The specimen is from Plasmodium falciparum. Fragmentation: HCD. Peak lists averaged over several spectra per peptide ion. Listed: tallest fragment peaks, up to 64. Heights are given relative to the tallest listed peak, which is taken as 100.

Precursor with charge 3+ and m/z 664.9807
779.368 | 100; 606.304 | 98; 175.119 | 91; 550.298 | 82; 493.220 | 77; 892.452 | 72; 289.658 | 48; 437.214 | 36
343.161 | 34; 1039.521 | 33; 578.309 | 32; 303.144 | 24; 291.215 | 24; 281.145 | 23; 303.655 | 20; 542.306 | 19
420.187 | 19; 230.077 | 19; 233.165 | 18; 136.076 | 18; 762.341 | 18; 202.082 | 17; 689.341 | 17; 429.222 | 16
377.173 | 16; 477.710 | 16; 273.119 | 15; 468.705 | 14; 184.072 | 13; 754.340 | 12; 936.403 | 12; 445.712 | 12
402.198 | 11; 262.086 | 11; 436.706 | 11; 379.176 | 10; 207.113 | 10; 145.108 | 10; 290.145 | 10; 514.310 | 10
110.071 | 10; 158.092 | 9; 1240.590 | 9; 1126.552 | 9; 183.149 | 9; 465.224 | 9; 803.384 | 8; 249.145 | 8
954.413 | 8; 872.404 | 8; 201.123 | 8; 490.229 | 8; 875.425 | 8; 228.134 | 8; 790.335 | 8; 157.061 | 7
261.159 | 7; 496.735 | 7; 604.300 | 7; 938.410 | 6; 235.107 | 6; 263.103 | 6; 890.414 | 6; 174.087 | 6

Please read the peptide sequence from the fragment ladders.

Precursor record: m/z 664.9807 | charge 3+ | neutral mass 1991.920 Da.

y ladder, starting at 19.018 for water plus a proton, read from the C-terminus:
y1 175.119: +156.101 = R
y2 290.145: +115.026 = D
y3 437.214: +147.069 = F
y4 550.298: +113.084 = L/I
y6 779.368: +229.070 = a gap that fits D + N (order open)
y7 892.452: +113.084 = L/I
y8 1039.521: +147.069 = F
y9 1126.552: +87.031 = S
y10 1240.590: +114.038 = N
What remains between the final y ion and the whole peptide (MH+)? 752.34 = a gap, left open

Here is the b series, read from the N-terminus and starting from a proton (1.007):
b2 379.176: +378.169 = a gap that fits C + M, or M(+15.99) + S, after taking off the terminal +144.10 (order open)
b3 493.220: +114.044 = N
b4 606.304: +113.084 = L/I
b? 954.413: +348.109 = a gap, left open

Between the cleavages of b 606.304 and y 1240.590, by the precursor mass: 147.04 = M(+15.99)

From these steps alone: {378.169}NLM(ox)NSFL{229.070}LFDR. L is written for L/I.

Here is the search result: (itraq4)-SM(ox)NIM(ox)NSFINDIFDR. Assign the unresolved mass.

378.169: (itraq4)-SM(ox), 378.169 by calculation
229.070: ND, 229.070 by calculation
The whole peptide comes to 1991.920 Da, against 1991.920 measured.

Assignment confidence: very high, 99%
Peaks accounted for: 175.12 y1; 290.15 y2; 437.21 y3; 550.30 y4; 779.37 y6; 892.45 y7; 1039.52 y8; 1126.55 y9; 1240.59 y10; 379.18 b2; 493.22 b3; 606.30 b4; 954.41 b7; 158.09 y1-NH3; 273.12 y2-NH3; 420.19 y3-NH3; 762.34 y6-NH3; 875.43 y7-NH3; 429.22 b3-CH4SO; 542.31 b4-CH4SO; 689.34 b5-CH4SO; 803.38 b6-CH4SO; 890.41 b7-CH4SO; 936.40 b7-H2O; 465.22 a3; 578.31 a4; 174.09 internal-NS-CO; 184.07 internal-NS-H2O; 202.08 internal-NS; 207.11 internal-SF-CO; 228.13 internal-NI; 230.08 internal-ND; 233.17 internal-FI-CO; 235.11 internal-SF; 261.16 internal-FI; 262.09 internal-M(ox)N; 263.10 internal-FD; 343.16 internal-IND; 490.23 internal-FIND; 145.11 whole tag